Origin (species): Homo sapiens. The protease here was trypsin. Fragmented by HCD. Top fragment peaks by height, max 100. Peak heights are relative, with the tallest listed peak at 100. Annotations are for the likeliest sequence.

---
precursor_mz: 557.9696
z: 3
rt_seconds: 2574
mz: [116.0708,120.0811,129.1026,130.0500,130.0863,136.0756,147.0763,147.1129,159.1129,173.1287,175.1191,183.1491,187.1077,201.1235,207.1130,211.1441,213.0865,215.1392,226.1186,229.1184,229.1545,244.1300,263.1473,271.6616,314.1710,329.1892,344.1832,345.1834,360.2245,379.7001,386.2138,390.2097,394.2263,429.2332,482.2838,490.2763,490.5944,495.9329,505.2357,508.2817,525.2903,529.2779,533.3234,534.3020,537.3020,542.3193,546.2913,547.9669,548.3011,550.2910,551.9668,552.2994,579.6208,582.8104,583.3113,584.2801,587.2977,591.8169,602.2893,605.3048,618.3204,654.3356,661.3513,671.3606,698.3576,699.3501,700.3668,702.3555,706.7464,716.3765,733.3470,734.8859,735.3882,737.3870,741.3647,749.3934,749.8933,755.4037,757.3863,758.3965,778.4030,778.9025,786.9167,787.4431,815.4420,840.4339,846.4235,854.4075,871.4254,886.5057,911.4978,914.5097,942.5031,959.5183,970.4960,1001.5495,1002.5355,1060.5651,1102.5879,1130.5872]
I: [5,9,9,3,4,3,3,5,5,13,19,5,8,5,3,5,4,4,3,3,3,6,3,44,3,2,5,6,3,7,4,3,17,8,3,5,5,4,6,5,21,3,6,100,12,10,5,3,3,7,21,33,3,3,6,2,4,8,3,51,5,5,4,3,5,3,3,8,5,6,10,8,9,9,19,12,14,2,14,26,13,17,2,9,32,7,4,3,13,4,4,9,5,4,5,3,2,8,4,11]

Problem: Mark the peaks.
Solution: y1 (175.1191) | y5 (542.3193) | y5^2 (271.6616) | y6 (671.3606) | y7 (758.3965) | y7^2 (379.7001) | y8^2 (429.2332) | y10^2 (534.3020) | y11^2 (591.8169) | y13^3 (495.9329) | y14^2 (786.9167) | b2 (187.1077) | b4 (490.2763) | b5 (605.3048) | b6 (702.3555) | b7 (815.4420) | b8 (914.5097) | b9 (1001.5495) | b10 (1130.5872) | b14^2 (749.3934) | y5-17 (525.2903) | y5-17^2 (263.1473) | y6-17 (654.3356) | y7-17 (741.3647) | y8-17 (840.4339) | y11-18^2 (582.8104) | y12-17^2 (661.3513) | y13-17^2 (734.8859) | y14-17^2 (778.4030) | b5-18 (587.2977) | a2 (159.1129) | a7 (787.4431) | a10 (1102.5879) | parent-18^3 (551.9668) | parent-17^3 (552.2994) | internal PL-28 (183.1491) | internal PL (211.1441) | internal DP (213.0865) | internal PLVSEG (583.3113) | F immonium (120.0811) | y13-17^2 13C (735.3882) | b14^2 13C (749.8933) | y14-17^2 13C (778.9025)

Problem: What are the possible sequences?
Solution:
1. VSFRDPLVSEGGPRR: 0.99